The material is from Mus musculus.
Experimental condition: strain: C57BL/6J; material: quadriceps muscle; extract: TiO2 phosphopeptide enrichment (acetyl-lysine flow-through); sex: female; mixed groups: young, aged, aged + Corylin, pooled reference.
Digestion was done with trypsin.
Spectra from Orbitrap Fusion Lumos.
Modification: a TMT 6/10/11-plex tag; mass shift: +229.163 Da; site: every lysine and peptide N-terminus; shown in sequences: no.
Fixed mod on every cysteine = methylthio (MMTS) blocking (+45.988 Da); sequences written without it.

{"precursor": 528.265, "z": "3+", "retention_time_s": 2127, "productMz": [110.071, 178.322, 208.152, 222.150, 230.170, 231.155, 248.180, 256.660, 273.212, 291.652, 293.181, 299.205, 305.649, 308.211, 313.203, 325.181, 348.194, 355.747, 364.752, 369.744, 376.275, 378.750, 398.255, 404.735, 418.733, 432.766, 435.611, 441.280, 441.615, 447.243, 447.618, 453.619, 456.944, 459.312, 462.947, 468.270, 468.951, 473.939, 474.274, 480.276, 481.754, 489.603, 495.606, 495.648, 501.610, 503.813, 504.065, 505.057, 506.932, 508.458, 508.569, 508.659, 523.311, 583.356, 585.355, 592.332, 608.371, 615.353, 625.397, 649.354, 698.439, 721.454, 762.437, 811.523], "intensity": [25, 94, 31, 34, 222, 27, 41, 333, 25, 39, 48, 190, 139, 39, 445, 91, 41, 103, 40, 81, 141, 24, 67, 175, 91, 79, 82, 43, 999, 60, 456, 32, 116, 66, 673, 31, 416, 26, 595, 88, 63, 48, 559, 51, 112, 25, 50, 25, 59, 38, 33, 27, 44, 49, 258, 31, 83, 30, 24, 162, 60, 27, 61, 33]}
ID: RGS[+79.9663]LLGS[+79.9663]M[+15.9949]K (prob. 99%)
Mods: phosphorylation on S3, phosphorylation on S7 and oxidation on M8; Chemical formula: C55[13C]8H115N15[15N]2O23P2S; Calculated monoisotopic mass: 1581.7757 Da; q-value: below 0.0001; From protein: Junctophilin-1 (Jph1, Q9ET80); Protein positions: 214-222; Organism: Mus musculus; Measured neutral mass: 1581.773 Da
Fragment matches: 376.275 y1; 523.311 y2; 222.150 b2++; 305.649 b3++; 418.733 b5++; 447.243 b6++; 459.312 y2-CH4SO; 592.332 y3-H3PO4; 649.354 y4-H3PO4; 325.181 y4-H3PO4++; 762.437 y5-H3PO4; 256.660 b3-H3PO4++; 625.397 b4-H3PO4; 313.203 b4-H3PO4++; 369.744 b5-H3PO4++; 398.255 b6-H3PO4++; 481.754 b7-H3PO4++; 495.606 prec-H3PO4+++; 506.932 prec-CH4SO+++; 230.170 whole tag